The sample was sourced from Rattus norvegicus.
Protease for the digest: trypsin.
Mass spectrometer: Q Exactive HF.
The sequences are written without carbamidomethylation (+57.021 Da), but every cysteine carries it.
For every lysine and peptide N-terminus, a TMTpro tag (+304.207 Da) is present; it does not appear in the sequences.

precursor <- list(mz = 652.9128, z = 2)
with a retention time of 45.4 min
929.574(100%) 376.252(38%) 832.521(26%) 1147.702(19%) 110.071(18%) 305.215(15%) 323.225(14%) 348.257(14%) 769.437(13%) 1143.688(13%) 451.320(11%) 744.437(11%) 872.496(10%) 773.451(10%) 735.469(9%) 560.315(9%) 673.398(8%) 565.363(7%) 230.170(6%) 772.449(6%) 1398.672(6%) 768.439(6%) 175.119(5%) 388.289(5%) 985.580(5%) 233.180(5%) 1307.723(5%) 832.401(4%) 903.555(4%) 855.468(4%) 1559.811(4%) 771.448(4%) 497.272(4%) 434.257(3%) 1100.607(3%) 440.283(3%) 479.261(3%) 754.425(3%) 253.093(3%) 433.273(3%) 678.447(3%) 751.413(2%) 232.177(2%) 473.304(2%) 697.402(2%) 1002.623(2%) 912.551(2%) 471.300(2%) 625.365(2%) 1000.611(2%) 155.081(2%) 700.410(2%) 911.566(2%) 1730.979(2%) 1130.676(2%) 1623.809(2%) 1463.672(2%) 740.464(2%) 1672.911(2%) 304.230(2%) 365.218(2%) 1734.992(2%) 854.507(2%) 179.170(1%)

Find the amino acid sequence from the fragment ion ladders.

The precursor has m/z 652.9128 and charge 2+, which gives a neutral mass of 1303.811 Da.

y ladder (C-terminus first), start = water + proton (19.018):
y1 451.320: +432.302 = K(+304.21)
y2 565.363: +114.043 = N
y3 678.447: +113.084 = L/I
y4 735.469: +57.022 = G
y5 832.521: +97.052 = P
y6 929.574: +97.053 = P
Step from the final y ion to the whole peptide (MH+): 375.24 = A with the terminal +304.21

b ladder, starting at 1.007 for a proton, read from the N-terminus:
b1 376.252: +375.245 = A with the terminal +304.21
b2 473.304: +97.052 = P
b? 740.464: +267.160 = an unread stretch
b? 854.507: +114.043 = N
The whole peptide (MH+ - H2O) lies 432.30 above the last b ion, matching K(+304.21)

The spectrum matches APPGLNK, whose calculated mass is 1303.811 Da. The steps do not tell L from I, so the letters chosen there are not shown by the ladders.

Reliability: firm, 99%
Fragment ions: 155.081 int(PG) | 305.215 tag ion | 348.257 a1 | 365.218 int(PPGL) | 376.252 b1 | 451.320 y1 | 473.304 b2 | 479.261 int(PPGLN) | 565.363 y2 | 678.447 y3 | 735.469 y4 | 740.464 b5 | 832.521 y5 | 854.507 b6 | 912.551 y6-NH3 | 929.574 y6